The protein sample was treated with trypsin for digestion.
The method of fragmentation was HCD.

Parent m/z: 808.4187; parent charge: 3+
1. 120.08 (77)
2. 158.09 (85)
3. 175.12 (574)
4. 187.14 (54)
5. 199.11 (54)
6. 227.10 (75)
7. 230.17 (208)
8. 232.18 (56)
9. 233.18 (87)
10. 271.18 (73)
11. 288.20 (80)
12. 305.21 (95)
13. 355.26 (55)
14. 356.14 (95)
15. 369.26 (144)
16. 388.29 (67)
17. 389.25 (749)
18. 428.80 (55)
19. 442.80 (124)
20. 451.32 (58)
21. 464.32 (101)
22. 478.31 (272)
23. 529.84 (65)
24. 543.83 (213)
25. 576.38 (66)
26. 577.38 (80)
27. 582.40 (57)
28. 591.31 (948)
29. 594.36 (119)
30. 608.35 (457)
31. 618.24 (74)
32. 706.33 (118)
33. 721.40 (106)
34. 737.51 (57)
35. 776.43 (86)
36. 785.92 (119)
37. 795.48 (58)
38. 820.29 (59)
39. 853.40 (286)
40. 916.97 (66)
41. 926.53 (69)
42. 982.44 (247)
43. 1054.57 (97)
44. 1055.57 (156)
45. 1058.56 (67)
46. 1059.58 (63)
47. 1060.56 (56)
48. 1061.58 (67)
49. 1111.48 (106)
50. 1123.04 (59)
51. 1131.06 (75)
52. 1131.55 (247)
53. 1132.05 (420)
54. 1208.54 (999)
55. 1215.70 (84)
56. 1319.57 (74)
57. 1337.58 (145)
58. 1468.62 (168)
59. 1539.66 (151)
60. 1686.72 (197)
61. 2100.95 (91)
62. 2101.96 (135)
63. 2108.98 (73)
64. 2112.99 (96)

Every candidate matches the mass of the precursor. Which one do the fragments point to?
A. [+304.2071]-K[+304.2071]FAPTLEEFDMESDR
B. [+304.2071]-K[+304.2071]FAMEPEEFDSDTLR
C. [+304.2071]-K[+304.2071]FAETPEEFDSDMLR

[+304.2071]-K[+304.2071]FAMEPEEFDSDTLR, labeled B. Matched b and y ions: 8 for A, 23 for B and 9 for C.

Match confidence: 0.99
Fragment assignments:
120.08,immonium F
158.09,y1-NH3
175.12,y1
199.11,internal EP-CO
227.10,internal EP
271.18,y2-NH3
288.20,y2
305.21,whole tag
356.14,internal EPE
369.26,b1^2+
389.25,y3
442.80,b2^2+
478.31,b3^2+
543.83,b4^2+
591.31,y5
608.35,b5^2+
618.24,internal PEEFD
706.33,y6
721.40,b7^2+
737.51,b1
785.92,b8^2+
853.40,y7
916.97,b10^2+
982.44,y8
1111.48,y9
1208.54,y10
1215.70,b5
1319.57,y11-H2O
1337.58,y11
1468.62,y12
1539.66,y13
1686.72,y14